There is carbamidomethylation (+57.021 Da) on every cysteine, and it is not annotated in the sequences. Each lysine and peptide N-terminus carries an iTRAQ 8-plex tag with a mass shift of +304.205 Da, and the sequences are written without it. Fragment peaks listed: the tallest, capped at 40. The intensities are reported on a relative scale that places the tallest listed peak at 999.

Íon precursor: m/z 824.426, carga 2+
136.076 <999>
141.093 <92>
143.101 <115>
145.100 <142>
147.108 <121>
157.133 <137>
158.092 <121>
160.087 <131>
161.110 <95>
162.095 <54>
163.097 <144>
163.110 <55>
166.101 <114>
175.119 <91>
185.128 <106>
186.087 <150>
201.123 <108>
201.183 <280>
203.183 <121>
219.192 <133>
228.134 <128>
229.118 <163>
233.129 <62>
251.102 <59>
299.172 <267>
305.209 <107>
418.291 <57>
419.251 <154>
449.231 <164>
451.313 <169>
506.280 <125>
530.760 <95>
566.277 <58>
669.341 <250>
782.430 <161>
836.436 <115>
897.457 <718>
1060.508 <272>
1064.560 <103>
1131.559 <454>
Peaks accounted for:
136.076 imm(Y)
157.133 int AI-CO
185.128 int AI
201.123 y2-H2O
305.209 whole tag
419.251 b1
506.280 b2
669.341 b3
782.430 b4
897.457 b5
1060.508 b6
1131.559 b7
Suggested sequence: NSYIDYAINALS (prob. 99%)
PTMs: only the fixed ones; Calculated mass: 1646.8459 Da; Share of listed intensity explained: 51%; Backbone bonds with an ion: 7 of 11; From protein: Phycocyanin alpha subunit (cpcA1, B0JHB6); Position in protein: 151-162; Taxon: Microcystis aeruginosa; Measured neutral mass: 1646.837 Da; Order not fixed by the main ion series: I8-S12

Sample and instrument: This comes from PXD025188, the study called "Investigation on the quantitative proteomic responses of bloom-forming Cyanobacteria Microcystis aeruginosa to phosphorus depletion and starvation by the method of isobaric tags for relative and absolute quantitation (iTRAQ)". The biological source of the sample is Microcystis aeruginosa. Recorded for this sample: strain: FACHB-905; material: cells; medium: BG-11 with varied phosphorus; time: 7 days; mixed conditions: phosphorus 5.4 mg/L (2 replicates), 0.054 mg/L (3 replicates), 0 mg/L (3 replicates); fraction: SCX fraction 7. Enzymatic digestion was performed using trypsin. Instrument and fragmentation method: Q Exactive HF, HCD.